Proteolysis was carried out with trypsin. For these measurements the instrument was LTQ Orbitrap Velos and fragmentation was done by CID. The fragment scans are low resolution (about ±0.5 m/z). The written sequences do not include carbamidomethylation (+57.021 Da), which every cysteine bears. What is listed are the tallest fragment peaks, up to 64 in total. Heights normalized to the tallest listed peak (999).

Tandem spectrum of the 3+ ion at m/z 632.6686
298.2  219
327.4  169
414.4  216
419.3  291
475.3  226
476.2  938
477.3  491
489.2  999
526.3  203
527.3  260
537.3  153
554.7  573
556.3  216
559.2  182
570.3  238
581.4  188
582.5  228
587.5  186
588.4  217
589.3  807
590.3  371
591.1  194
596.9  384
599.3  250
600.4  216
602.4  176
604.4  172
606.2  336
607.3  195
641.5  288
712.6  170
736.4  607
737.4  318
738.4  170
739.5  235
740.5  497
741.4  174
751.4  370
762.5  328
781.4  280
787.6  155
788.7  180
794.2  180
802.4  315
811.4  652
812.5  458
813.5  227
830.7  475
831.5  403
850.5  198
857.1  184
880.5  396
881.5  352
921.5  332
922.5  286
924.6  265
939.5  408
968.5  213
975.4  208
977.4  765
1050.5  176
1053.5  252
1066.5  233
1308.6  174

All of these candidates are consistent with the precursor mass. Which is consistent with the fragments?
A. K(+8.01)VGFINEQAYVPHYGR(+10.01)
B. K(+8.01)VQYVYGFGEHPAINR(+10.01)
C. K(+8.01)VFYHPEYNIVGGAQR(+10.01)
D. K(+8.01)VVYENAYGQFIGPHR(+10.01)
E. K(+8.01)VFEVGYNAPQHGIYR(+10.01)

Answer: D (K(+8.01)VVYENAYGQFIGPHR(+10.01)).

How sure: 0.99
Assignments: y3 = 419.3, y4 = 476.2, y15(3+) = 587.5, y5 = 589.3, y5 isotope = 590.3, a5 = 599.3, y6 = 736.4, y6 isotope = 737.4, b13(2+) = 739.5, y13(2+) = 781.4, y14(2+) = 830.7, y15(2+) = 880.5, y8 = 921.5, b8 = 975.4